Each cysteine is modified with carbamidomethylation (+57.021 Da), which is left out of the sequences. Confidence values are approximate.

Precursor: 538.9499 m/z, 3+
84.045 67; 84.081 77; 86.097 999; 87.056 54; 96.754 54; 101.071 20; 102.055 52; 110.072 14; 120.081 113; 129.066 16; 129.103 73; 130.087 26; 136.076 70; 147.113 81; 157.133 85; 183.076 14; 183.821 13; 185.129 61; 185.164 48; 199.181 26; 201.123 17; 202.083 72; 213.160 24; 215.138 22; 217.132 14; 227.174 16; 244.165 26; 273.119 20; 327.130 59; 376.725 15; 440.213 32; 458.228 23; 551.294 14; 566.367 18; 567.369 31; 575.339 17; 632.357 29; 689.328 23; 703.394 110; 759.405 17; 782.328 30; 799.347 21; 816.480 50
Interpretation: SNASPDNLLAGSELVK
Confidence: 0.90
Chemical formula: C68H115N19O26; Calculated monoisotopic mass: 1613.8261 Da; Precursor error: +1.1 ppm; Share of listed intensity explained: 81%; Bond coverage: 7 of 15; Protein match: Enolase (TRIADDRAFT_37880, B3RZY5); Residues: 268-283; Neutral mass: 1613.828 Da; Stretches of unproven order: S1-N2, S4-L8, S12-V15
Fragment matches: immonium E-18 = 84.045, immonium K-17 = 84.081, immonium L/I = 86.097, immonium N = 87.056, internal AG-28 = 101.071, immonium E = 102.055, internal AG = 129.066, y1-18 = 129.103, y1-17 = 130.087, y1 = 147.113, internal LA-28 = 157.133, internal LA = 185.129, internal LV-28 = 185.164, internal LL-28 = 199.181, b2 = 202.083, internal LV = 213.160, internal LL = 227.174, b3 = 273.119, internal PDN = 327.130, internal PDNL = 440.213, y5 = 575.339, y6 = 632.357, y7 = 703.394, b8-17 = 782.328, b8 = 799.347, y8 = 816.480

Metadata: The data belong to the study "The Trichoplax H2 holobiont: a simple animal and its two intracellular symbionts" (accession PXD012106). Material from Trichoplax sp. H2 was analysed. Sample details: material: whole animals. The digest was prepared with trypsin. Run on Q Exactive, fragmented with HCD.